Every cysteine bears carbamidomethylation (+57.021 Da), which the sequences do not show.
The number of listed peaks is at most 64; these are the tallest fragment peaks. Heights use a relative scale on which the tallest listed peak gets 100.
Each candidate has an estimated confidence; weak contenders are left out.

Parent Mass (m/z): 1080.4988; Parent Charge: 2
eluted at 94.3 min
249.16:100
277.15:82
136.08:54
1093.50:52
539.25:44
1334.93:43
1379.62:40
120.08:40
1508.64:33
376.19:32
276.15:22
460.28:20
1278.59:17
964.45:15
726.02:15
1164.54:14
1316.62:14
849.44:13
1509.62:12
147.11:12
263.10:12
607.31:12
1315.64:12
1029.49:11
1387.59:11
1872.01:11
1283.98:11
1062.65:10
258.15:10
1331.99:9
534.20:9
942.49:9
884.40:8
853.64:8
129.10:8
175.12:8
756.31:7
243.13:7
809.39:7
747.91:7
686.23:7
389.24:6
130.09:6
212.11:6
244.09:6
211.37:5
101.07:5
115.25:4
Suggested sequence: YIFDLETNAEDELM(+15.99)ALEK - 0.90
Modifications: oxidation on M14
Molecular formula: C95H146N20O35S
Calculated mass: 2158.9980 Da
Error: -6.9 ppm
Explained intensity: 70%
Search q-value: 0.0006
From protein: AT05261p (CG31652, Q58CJ1)
Observed mass: 2158.983 Da
Order taken from the database: Y1-I2, F3-D4, L5-E6, E12-L13
Ions assigned: 147.11 y1, 276.15 y2, 389.24 y3, 460.28 y4, 607.31 y5, 849.44 y7, 964.45 y8, 1093.50 y9, 1164.54 y10, 1278.59 y11, 1379.62 y12, 277.15 b2, 539.25 b4, 129.10 y1-H2O, 130.09 y1-NH3, 258.15 y2-H2O, 1315.64 y12-CH4SO, 249.16 a2, 243.13 int(LE), 263.10 int(FD), 376.19 int(IFD), 120.08 immonium F, 136.08 immonium Y

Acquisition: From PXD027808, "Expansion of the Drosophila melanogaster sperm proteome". Sample species: Drosophila melanogaster. Sample details: strain: w1118; material: sperm from seminal vesicles; time: 7 days old; medium: cornmeal medium. Protein cleavage by trypsin. The data come from Q Exactive.